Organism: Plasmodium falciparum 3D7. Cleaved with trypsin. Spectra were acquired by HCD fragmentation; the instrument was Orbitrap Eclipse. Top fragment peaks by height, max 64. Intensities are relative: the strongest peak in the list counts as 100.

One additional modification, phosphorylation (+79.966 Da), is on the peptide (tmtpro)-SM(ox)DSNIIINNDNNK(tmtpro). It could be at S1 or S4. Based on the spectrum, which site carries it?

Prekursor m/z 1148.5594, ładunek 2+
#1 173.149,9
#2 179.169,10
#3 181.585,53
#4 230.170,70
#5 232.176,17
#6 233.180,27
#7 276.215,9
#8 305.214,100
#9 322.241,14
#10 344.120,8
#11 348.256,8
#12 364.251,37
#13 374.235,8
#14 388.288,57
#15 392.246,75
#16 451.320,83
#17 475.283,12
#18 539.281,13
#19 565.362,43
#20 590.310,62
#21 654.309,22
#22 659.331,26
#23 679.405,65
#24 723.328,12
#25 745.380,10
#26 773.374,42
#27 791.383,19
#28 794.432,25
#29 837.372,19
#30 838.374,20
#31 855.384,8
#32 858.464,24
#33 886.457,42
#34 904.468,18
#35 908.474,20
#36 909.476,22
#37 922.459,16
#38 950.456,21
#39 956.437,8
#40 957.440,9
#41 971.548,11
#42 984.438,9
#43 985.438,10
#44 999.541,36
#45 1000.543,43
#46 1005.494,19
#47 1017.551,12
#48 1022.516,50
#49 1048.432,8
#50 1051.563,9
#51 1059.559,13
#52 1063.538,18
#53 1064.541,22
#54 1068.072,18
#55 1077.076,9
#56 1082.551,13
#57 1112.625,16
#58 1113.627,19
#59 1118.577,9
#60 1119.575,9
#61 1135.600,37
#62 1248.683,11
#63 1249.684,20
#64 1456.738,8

S4 bears the modification, and the peptide is (tmtpro)-SM(ox)DS(ph)NIIINNDNNK(tmtpro). The observation of b1 at 392.246, b2 at 539.281 and b3 at 654.309 is consistent with S4 and inconsistent with S1.

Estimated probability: 99%
What each peak is:
| m/z | ion |
|---|---|
| 305.214 | tag ion |
| 344.120 | int(NND) |
| 364.251 | a1 |
| 392.246 | b1 |
| 451.320 | y1 |
| 475.283 | b2-CH4SO |
| 539.281 | b2 |
| 565.362 | y2 |
| 590.310 | b3-CH4SO |
| 654.309 | b3 |
| 679.405 | y3 |
| 723.328 | b4-H3PO4 |
| 794.432 | y4 |
| 837.372 | b5-H3PO4 |
| 838.374 | b5-H3PO4 isotope |
| 908.474 | y5 |
| 909.476 | y5 isotope |
| 950.456 | b6-H3PO4 |
| 984.438 | b6-CH4SO |
| 985.438 | b6-CH4SO isotope |
| 1005.494 | y6-NH3 |
| 1022.516 | y6 |
| 1048.432 | b6 |
| 1063.538 | b7-H3PO4 |
| 1064.541 | b7-H3PO4 isotope |
| 1118.577 | y7-NH3 |
| 1119.575 | y7-NH3 isotope |
| 1135.600 | y7 |
| 1248.683 | y8 |